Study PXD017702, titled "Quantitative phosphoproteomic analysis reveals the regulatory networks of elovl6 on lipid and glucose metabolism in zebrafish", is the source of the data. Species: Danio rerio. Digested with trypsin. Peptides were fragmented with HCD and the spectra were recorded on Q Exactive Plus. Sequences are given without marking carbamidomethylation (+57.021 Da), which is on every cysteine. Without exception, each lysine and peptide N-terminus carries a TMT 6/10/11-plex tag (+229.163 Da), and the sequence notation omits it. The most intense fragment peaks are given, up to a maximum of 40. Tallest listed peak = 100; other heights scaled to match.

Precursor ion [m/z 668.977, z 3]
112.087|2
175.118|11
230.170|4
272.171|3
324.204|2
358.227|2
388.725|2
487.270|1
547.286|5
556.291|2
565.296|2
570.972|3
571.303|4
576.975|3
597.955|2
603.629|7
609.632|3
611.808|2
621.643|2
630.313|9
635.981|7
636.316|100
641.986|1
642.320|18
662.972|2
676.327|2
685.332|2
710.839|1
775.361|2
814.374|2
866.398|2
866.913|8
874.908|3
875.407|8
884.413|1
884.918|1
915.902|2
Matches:
* QES[Phospho]EESTEEKDR (99%)
Modifications: phosphorylation on S3
Molecular formula: C72[13C]8H132N19[15N]2O36P
Calculated mass: 2003.9091 Da
Intensity explained: 65%
Backbone bonds with an ion: 8 of 11
From protein: Uncharacterized protein si:dkeyp-121d4.3 isoform X1 (si:dkeyp-121d4.3, A0ACD6B5J0)
Residues: 1451-1462
Protein's organism: Danio rerio
Measured neutral mass: 2003.909 Da
Marked peaks: 112.087 -> Imm-R-NH3; 175.118 -> y1; 230.170 -> tag ion; 324.204 -> y3^2+; 358.227 -> b1; 388.725 -> y4^2+; 487.270 -> b2; 547.286 -> y7^2+; 556.291 -> b3-H3PO4; 611.808 -> y8^2+; 636.316 -> precursor-H3PO4^3+; 662.972 -> precursor-H2O^3+; 676.327 -> y9^2+; 685.332 -> b4-H3PO4; 710.839 -> y10-H3PO4^2+; 775.361 -> y11-H3PO4^2+; 814.374 -> b5-H3PO4; 866.913 -> b11-H3PO4^2+; 915.902 -> b11^2+